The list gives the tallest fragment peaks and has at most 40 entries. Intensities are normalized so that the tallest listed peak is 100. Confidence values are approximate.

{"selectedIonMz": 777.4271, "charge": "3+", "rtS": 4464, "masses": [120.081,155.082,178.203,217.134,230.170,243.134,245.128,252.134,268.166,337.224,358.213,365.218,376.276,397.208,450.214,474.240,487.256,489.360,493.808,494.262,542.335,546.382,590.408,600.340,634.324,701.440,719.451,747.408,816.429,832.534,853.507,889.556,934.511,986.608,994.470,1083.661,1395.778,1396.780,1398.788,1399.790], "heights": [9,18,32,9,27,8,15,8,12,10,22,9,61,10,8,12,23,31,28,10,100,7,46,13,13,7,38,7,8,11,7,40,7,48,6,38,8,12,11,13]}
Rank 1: IPFLEFSC(cam)PGVPPGLETLK(tmt)
Confidence in the match: almost certain
Elemental formula: C107[13C]4H173N22[15N]O29S
Calculated monoisotopic mass: 2329.2595 Da
Precursor mass error: -0.0 ppm
Share of listed intensity explained: 84%
Cleavages seen: 12 of 18
Stretches of unproven order: I1-F3, L4-E5, S7-C8, P9-V11
Matched peaks: 376.276 is y1, 489.360 is y2, 590.408 is y3, 719.451 is y4, 832.534 is y5, 889.556 is y6, 986.608 is y7, 493.808 is y7++, 1083.661 is y8, 542.335 is y8++, 358.213 is b3, 600.340 is b5, 747.408 is b6, 994.470 is b8, 701.440 is y4-H2O, 816.429 is b7-H2O, 155.082 is int PG, 217.134 is int PF-CO, 243.134 is int LE, 245.128 is int PF, 252.134 is int PPG, 268.166 is int PGL, 365.218 is int PPGL, 397.208 is int PGLE, 487.256 is int PFLE, 494.262 is int PPGLE, 634.324 is int PFLEF, 120.081 is imm. F, 230.170 is cleaved tag

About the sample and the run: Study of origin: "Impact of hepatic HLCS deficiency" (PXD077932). Species: Mus musculus. The sample: run type: fraction series; material: liver; genotype: Hlcs floxed; time: 24 h fasted; tmt mix: eGFP-injected control and iCre-injected Hlcs liver knockout; fraction: 9. Enzyme: trypsin. These are HCD spectra acquired on Orbitrap Fusion Lumos.